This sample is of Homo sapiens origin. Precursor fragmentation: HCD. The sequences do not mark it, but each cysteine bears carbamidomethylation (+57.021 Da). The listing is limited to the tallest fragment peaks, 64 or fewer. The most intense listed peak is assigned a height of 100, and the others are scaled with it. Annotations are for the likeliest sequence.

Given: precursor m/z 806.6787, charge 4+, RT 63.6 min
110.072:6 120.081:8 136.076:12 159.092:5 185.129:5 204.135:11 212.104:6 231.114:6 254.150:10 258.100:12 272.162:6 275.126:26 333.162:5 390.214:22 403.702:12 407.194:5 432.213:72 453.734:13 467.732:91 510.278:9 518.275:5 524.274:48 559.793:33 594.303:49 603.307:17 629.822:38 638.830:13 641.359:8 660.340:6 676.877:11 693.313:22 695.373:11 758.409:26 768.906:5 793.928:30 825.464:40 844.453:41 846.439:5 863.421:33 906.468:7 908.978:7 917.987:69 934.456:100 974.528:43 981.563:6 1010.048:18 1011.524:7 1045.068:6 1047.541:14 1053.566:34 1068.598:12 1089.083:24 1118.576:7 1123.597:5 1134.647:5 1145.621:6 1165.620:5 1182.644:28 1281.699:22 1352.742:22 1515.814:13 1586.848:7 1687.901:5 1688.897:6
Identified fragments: 110.072 -> imm H, 120.081 -> imm F, 136.076 -> imm Y, 159.092 -> imm W, 185.129 -> internal AL, 204.135 -> y2, 254.150 -> internal LAS-H2O, 272.162 -> internal LAS, 275.126 -> b2, 390.214 -> y3, 403.702 -> b7^2, 407.194 -> internal TAYA, 432.213 -> b8^2, 467.732 -> b9^2, 518.275 -> y4, 524.274 -> b10^2, 559.793 -> b11^2, 594.303 -> b12-H2O^2, 603.307 -> b12^2, 629.822 -> b13-H2O^2, 638.830 -> b13^2, 641.359 -> y11^2, 676.877 -> y12^2, 693.313 -> b6, 695.373 -> b14^2, 758.409 -> y13^2, 768.906 -> b15^2, 793.928 -> y14^2, 825.464 -> y7, 844.453 -> y15^2, 863.421 -> b8, 908.978 -> y16-H2O^2, 917.987 -> y16^2, 934.456 -> b9, 974.528 -> y17^2, 981.563 -> y8, 1010.048 -> y18^2, 1047.541 -> b10, 1053.566 -> y19^2, 1068.598 -> y9, 1089.083 -> y20^2, 1118.576 -> b11, 1145.621 -> y21^2, 1165.620 -> y10-NH3, 1182.644 -> y10, 1281.699 -> y11, 1352.742 -> y12, 1515.814 -> y13, 1586.848 -> y14, 1687.901 -> y15, 1688.897 -> y15 M+1
Ranked matches:
1. HHPTGYLGALASALFTAYAVNSRPPLQWGK, 99%
Molecular formula: C150H223N41O39
Precursor error: +4.0 ppm
Explained intensity: 93%
Measured neutral mass: 3222.686 Da